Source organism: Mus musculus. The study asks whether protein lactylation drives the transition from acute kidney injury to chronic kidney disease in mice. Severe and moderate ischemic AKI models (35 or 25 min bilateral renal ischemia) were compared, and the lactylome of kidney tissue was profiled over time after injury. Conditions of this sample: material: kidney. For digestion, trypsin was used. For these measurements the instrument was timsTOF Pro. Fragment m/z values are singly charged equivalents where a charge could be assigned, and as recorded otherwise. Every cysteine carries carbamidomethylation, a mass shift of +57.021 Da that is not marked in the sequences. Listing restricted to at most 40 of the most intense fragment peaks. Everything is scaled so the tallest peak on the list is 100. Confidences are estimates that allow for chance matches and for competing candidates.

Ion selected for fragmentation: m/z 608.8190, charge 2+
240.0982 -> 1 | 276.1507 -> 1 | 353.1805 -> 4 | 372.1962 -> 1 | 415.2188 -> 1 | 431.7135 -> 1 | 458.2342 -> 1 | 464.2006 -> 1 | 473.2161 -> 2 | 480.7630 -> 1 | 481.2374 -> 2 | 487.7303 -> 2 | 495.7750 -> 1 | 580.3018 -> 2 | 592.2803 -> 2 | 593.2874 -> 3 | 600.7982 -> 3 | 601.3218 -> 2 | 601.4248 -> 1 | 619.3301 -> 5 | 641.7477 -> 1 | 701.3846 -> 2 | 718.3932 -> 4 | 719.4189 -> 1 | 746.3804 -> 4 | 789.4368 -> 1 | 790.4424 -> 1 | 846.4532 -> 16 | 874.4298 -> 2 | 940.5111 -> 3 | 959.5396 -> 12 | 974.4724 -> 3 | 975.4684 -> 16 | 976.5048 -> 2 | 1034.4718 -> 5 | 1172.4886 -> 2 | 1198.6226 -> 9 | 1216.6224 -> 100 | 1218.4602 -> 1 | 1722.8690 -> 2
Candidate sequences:
1. EQLGAVK[+86.0368]EEK (fairly high, 85%)
2. EQLGAVKEEK[+86.0368] (very low, 5%)
Formula: C52H89N13O20 | Precursor error: -9.2 ppm | Bond coverage: 6 of 9 | Source protein: Rho GTPase-activating protein 10 (Arhgap10, Q6Y5D8) | Residues: 122-131 | Organism: Mus musculus
Peak assignments (first sequence): 276.1507 y2, 619.3301 y4, 718.3932 y5, 789.4368 y6, 846.4532 y7, 959.5396 y8, 601.3218 y4-H2O, 701.3846 y5-NH3, 415.2188 y7-NH3 2+, 240.0982 b2-H2O, 353.1805 b3-H2O, 481.2374 b5-H2O, 580.3018 b6-H2O